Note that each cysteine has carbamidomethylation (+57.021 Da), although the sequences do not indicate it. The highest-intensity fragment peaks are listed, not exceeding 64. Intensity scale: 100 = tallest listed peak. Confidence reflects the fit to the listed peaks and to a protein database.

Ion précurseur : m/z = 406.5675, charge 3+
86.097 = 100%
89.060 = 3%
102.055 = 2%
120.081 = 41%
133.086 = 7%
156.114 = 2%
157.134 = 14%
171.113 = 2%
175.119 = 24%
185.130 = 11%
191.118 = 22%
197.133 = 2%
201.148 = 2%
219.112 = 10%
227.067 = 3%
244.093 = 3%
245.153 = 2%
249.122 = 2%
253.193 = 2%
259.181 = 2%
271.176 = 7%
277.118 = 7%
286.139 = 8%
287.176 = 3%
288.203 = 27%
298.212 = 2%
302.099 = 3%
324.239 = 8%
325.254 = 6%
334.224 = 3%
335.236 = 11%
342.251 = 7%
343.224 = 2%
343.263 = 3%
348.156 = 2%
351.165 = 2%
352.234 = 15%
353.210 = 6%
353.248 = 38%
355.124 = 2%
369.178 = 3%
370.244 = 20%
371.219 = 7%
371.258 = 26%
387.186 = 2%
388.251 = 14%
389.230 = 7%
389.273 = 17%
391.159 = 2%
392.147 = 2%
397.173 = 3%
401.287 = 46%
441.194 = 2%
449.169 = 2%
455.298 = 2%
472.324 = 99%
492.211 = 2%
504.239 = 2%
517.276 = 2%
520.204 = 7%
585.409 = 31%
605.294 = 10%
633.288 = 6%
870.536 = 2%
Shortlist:
  AFEDGLLALLR [0.99]
Mods: none | Elemental formula: C56H92N14O16 | Calculated monoisotopic mass: 1216.6816 Da | Precursor mass error: -0.7 ppm | Intensity explained: 67% | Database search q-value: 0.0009 | Observed mass: 1216.681 Da
Matched peaks:
86.097,imm L/I
102.055,imm E
120.081,imm F
157.134,int. LA-CO
171.113,int. GL
175.119,y1
185.130,int. LA
191.118,a2
201.148,y3++
219.112,b2
249.122,int. FE-CO
271.176,y2-NH3
277.118,int. FE
286.139,int. DGL
288.203,y2
298.212,int. LLA
302.099,int. EDG
348.156,b3
392.147,int. FED
401.287,y3
449.169,int. FEDG
455.298,y4-NH3
472.324,y4
492.211,a5
520.204,b5
585.409,y5
605.294,a6
633.288,b6
870.536,y8

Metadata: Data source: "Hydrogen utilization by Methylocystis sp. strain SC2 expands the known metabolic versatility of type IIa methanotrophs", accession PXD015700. This one is from Methylocystis hydrogenophila. Conditions of this sample: strain: SC2; material: cells. The digestion used trypsin. Spectrometer: Q Exactive.